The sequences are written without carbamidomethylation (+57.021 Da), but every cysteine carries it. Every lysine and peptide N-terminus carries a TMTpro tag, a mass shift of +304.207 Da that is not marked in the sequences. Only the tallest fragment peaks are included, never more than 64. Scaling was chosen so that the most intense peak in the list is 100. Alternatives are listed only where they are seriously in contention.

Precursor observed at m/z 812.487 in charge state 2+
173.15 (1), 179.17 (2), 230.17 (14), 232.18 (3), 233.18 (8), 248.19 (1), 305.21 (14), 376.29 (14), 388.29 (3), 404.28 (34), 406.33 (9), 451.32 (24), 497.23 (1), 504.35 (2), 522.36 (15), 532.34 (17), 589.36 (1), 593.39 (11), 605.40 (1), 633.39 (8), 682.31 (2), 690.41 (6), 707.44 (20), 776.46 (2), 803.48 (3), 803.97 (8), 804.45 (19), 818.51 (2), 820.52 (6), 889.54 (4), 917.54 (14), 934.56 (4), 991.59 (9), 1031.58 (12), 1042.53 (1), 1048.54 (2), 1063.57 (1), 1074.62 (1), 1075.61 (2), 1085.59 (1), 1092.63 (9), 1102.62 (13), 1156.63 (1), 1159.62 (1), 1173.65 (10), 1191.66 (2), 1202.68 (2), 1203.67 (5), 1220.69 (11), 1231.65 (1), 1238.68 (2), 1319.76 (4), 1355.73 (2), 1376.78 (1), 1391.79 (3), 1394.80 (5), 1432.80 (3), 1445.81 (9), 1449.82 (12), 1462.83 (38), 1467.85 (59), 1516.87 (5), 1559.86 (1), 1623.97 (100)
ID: VQTGNINAAK - secure, 99%
Calculated monoisotopic mass: 1622.9601 Da
Share of listed intensity explained: 67%
Bonds covered: 9 of 9
Precursor neutral mass: 1622.959 Da
Peak annotations: y1 (451.32) | y2 (522.36) | y3 (593.39) | y4 (707.44) | y5 (820.52) | y6 (934.56) | y7 (991.59) | y8 (1092.63) | y9 (1220.69) | b1 (404.28) | b2 (532.34) | b3 (633.39) | b4 (690.41) | b5 (804.45) | b6 (917.54) | b7 (1031.58) | b8 (1102.62) | b9 (1173.65) | y8-H2O (1074.62) | y8-NH3 (1075.61) | y9-H2O (1202.68) | y9-NH3 (1203.67) | b8-NH3 (1085.59) | b9-NH3 (1156.63) | a1 (376.29) | a2 (504.35) | a3 (605.40) | a5 (776.46) | a6 (889.54) | p-H2O^2+ (803.48) | p-NH3^2+ (803.97) | p (1623.97) | cleaved tag (305.21)

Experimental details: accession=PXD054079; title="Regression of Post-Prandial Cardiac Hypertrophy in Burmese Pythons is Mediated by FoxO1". Taxon: Python bivittatus. Recorded for this sample: material: heart ventricle tissue; mixed: pooled feeding timepoints (TMT multiplex). Protease for the digest: trypsin. Recorded on Q Exactive HF-X. The peak lists were processed by MaxQuant, which moves fragments of known charge to their 1+ m/z.